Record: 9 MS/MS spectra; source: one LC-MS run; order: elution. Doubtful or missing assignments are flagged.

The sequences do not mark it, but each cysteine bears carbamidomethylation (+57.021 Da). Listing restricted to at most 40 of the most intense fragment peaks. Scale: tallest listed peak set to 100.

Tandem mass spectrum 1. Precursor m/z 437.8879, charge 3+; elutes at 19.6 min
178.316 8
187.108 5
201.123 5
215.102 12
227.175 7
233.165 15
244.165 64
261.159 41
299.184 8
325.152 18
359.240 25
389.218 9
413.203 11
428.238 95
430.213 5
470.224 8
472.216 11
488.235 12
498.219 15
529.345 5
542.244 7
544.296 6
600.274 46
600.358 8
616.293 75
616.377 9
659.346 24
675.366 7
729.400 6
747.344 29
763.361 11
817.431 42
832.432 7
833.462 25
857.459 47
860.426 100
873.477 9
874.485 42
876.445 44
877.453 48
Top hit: none found

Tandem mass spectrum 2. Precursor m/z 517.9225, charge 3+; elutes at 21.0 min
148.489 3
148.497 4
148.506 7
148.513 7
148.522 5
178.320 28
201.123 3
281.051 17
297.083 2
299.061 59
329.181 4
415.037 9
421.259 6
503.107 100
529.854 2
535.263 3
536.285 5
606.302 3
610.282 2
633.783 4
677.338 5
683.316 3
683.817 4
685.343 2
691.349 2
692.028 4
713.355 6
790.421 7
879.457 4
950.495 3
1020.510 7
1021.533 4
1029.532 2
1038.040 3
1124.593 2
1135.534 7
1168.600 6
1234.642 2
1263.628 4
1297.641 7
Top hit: AVVMISHGMAEHGGR
Confidence: 0.50
Peak labels:
1135.53 → z11
633.78 → z12^2
683.82 → z13^2 iso1
683.32 → z13^2
610.28 → z6

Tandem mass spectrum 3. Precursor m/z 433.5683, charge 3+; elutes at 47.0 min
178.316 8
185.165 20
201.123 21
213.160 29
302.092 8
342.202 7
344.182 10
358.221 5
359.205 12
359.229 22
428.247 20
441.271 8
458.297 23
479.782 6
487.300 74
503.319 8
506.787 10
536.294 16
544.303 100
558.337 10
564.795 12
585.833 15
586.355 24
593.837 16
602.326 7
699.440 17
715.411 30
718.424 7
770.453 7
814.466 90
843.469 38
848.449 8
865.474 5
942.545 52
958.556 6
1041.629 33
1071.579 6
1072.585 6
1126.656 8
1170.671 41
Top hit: no peptide assigned

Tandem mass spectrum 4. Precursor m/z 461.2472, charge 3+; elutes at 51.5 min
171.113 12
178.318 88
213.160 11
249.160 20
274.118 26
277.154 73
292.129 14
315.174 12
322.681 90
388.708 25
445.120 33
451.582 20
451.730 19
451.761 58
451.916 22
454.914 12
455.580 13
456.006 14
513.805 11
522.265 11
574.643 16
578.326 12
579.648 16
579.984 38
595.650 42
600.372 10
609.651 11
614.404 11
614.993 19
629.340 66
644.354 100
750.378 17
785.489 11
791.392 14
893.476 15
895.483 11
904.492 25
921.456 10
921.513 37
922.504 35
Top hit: no reliable match

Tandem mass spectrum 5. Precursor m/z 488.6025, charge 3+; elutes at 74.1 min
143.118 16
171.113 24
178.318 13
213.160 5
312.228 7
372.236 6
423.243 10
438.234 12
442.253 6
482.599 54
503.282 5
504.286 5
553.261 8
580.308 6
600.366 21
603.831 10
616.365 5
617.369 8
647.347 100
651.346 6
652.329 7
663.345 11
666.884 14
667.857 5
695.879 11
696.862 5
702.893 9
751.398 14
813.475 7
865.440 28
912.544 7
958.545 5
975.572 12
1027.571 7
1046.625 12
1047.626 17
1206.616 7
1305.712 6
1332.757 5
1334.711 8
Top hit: GLSYDVVNLPMKK
Confidence: 0.99
Matched intensity: 66%
Peak labels:
647.35 → y11^2
482.60 → prec-18^3
865.44 → c8
171.11 → b2
600.37 → z5
143.12 → a2
751.40 → c7
438.23 → c4
695.88 → z12^2
603.83 → y10^2
553.26 → c5
1334.71 → c12
1027.57 → z9
1206.62 → c11
652.33 → c6
813.48 → z7
912.54 → z8
667.86 → c12^2

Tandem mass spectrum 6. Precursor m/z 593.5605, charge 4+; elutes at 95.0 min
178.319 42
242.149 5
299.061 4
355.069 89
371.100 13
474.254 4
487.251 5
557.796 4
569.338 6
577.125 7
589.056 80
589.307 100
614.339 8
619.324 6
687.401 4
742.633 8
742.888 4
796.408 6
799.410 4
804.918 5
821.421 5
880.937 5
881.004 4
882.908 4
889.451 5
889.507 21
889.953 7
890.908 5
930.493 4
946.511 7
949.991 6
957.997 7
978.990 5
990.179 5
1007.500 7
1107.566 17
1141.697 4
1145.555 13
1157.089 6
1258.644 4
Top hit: ELVDAVHSYGGLVFHDVTTRR
Confidence: 0.90
Matched intensity: 49%
Peak labels:
589.31 → prec-17^4
589.06 → prec-18^4
1107.57 → c20^2
1145.56 → c11
614.34 → z10^2
1007.50 → z18^2
958.00 → y17^2
796.41 → z14^2
949.99 → z17^2
821.42 → c15^2
978.99 → c18^2
1258.64 → c12
474.25 → c4
557.80 → z9^2

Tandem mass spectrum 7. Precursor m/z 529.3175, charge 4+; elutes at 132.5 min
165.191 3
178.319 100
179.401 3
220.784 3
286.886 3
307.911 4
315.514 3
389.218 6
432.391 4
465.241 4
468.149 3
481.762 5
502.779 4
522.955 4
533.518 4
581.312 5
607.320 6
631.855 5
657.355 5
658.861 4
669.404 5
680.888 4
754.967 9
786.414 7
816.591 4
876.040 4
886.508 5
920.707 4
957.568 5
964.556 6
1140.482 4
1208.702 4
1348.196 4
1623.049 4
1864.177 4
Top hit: unassigned

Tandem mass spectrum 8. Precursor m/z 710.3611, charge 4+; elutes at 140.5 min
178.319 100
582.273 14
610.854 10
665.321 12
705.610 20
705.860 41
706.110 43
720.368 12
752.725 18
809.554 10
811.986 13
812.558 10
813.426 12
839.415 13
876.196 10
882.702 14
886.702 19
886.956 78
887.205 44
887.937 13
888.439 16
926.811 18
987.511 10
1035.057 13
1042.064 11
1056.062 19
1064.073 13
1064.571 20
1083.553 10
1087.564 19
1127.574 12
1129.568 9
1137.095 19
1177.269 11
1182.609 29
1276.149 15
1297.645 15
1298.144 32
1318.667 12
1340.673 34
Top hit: unassigned

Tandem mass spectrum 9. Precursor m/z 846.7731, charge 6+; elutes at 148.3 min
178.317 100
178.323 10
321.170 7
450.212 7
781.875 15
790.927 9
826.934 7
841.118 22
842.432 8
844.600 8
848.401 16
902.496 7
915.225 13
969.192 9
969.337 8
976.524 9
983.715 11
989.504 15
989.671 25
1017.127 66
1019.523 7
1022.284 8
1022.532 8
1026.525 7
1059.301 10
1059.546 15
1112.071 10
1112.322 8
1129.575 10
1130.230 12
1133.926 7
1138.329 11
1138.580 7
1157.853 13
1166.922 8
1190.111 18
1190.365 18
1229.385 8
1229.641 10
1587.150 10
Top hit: no confident match

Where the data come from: Sample conditions: organism: Homo sapiens; method: Orbitrap Fusion Lumos, trypsin digest, EThcD. Cleavage enzyme: trypsin. MS/MS fragmentation: EThcD.